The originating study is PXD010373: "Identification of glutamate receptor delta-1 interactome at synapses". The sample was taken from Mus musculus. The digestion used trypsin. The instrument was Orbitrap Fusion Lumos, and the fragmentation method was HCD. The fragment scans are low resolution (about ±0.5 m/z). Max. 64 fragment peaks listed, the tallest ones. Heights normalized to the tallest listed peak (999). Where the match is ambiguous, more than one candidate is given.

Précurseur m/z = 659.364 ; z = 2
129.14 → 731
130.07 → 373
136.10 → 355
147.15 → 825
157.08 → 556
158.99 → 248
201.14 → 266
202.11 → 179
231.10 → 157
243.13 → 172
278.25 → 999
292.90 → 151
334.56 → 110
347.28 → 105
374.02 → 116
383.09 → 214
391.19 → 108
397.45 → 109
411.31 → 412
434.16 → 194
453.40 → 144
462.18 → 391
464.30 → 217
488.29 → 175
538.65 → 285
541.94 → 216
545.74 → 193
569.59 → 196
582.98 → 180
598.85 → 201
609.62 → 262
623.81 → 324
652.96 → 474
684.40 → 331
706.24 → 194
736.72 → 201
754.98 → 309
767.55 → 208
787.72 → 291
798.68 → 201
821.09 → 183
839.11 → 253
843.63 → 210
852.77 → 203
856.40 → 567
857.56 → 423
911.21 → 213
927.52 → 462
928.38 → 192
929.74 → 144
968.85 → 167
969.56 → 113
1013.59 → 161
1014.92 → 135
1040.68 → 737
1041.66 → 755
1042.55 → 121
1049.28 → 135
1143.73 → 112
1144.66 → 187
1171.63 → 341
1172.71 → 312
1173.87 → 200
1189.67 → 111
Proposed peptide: SILRVDGDALMK, probability 99%
PTMs: none
Elemental formula: C56H100N16O18S
Calculated monoisotopic mass: 1316.7122 Da
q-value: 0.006
Taxon: Mus musculus
Observed mass: 1316.713 Da
Residues whose order the peaks leave open: S1-I2, L3-D6, G7-D8
Interpreted peaks: y1 147.15, y2 278.25, y3 391.19, y4 462.18, b2 201.14, b6 684.40, b8 856.40, b9 927.52, b9^2 464.30, b10 1040.68, b11 1171.63, y1-H2O 129.14, b4-NH3 453.40, b9 13C 928.38, b11 13C 1172.71